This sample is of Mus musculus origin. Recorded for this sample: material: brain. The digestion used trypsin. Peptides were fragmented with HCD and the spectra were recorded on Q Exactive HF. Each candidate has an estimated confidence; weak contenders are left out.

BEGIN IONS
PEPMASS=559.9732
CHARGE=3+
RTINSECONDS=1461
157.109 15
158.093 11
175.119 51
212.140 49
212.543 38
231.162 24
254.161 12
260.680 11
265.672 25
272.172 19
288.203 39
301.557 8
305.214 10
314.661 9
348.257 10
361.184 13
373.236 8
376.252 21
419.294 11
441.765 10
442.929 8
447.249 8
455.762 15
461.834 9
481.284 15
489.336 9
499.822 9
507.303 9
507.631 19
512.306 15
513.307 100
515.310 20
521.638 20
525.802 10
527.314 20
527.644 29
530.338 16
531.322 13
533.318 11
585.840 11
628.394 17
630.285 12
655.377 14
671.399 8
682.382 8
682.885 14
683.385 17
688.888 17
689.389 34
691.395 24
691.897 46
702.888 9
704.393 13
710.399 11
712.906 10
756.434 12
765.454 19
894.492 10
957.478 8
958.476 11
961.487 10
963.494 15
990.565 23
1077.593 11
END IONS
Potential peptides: {"[TMTpro]-RS[Phospho]PQHLFRPR": "good"}
Mods: a TMTpro tag on the N-terminus and phosphorylation on S2
Elemental formula: C65[13C]7H118N23[15N]2O19P
Calculated mass: 1676.8949 Da
Matched intensity: 23%
Protein match: Adenylate cyclase type 2 (Adcy2, Q80TL1)
Organism: Mus musculus
Fragment annotation:
- 175.119: y1
- 272.172: y2
- 525.802: y8²⁺
- 231.162: b1²⁺
- 314.661: b2²⁺
- 157.109: y1-H2O
- 158.093: y1-NH3
- 254.161: y2-H2O
- 671.399: y5-NH3
- 530.338: b2-H3PO4
- 265.672: b2-H3PO4²⁺
- 527.314: p-H3PO4³⁺
- 305.214: cleaved tag
- 527.644: p-H3PO4³⁺ M+1